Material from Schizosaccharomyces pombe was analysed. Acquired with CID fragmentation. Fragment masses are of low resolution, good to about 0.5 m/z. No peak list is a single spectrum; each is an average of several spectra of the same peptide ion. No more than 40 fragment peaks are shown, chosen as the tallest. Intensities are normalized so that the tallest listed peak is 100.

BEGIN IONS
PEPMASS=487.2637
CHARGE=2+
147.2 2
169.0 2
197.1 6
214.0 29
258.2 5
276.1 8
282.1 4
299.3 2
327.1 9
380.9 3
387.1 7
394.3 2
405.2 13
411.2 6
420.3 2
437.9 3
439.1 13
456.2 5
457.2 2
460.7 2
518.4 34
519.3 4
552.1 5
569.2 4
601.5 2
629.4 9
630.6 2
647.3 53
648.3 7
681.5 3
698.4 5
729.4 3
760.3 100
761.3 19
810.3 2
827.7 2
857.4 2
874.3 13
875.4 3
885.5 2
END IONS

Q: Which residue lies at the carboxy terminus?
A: The residue is lysine (K).

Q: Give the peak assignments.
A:
y2: 276.1
y3: 405.2
y4: 518.4
y5: 647.3
y6: 760.3
y6^2: 380.9
y7: 874.3
b2: 214.0
b3: 327.1
b4: 456.2
b5: 569.2
b6: 698.4
y2-H2O: 258.2
y3-H2O: 387.1
y5-H2O: 629.4
y7-NH3: 857.4
b2-NH3: 197.1
b4-NH3: 439.1
b7-NH3: 810.3
b4 M+1: 457.2
y4 M+1: 519.3
y5-H2O M+1: 630.6
y5 M+1: 648.3
y6 M+1: 761.3
y7 M+1: 875.4

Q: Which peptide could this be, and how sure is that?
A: VNIEIEEK (firm)

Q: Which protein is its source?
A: Lon protease homolog, mitochondrial (pim1, Q09769), residues 828 to 835.